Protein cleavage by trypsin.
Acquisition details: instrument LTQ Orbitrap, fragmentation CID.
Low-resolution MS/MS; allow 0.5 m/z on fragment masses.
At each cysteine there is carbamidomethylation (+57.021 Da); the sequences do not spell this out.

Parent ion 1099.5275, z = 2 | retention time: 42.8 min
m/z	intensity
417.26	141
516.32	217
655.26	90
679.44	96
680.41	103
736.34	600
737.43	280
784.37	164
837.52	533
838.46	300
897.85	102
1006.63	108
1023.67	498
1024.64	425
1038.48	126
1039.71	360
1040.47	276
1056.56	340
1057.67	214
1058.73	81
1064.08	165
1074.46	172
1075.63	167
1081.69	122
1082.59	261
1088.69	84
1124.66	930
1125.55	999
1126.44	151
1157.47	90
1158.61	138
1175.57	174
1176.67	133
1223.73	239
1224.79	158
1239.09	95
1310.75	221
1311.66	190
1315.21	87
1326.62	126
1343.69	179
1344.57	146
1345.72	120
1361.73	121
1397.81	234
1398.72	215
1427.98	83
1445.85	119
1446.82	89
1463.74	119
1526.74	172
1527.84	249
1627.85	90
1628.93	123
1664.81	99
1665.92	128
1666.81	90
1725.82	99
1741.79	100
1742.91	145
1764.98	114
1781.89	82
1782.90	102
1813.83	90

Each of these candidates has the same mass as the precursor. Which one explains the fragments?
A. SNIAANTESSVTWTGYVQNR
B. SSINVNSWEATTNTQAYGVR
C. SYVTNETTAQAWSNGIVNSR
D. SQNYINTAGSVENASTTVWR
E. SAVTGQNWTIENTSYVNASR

Best fit: A

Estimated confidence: 99%
Fragment annotation:
417.26	y3
516.32	y4
655.26	b7-NH3
679.44	y5
736.34	y6
737.43	y6 isotope
784.37	b8-NH3
837.52	y7
838.46	y7 isotope
1006.63	y8-NH3
1023.67	y8
1074.46	b11
1124.66	y9
1158.61	b12-NH3
1175.57	b12
1176.67	b12 isotope
1223.73	y10
1224.79	y10 isotope
1310.75	y11
1311.66	y11 isotope
1343.69	b13-H2O
1344.57	b13-H2O isotope
1361.73	b13
1397.81	y12
1398.72	y12 isotope
1445.85	b14-NH3
1446.82	b14-NH3 isotope
1526.74	y13
1627.85	y14
1664.81	b16-H2O
1665.92	b16-NH3
1666.81	b16-NH3 isotope
1741.79	y15
1764.98	b17-NH3
1781.89	b17
1782.90	b17 isotope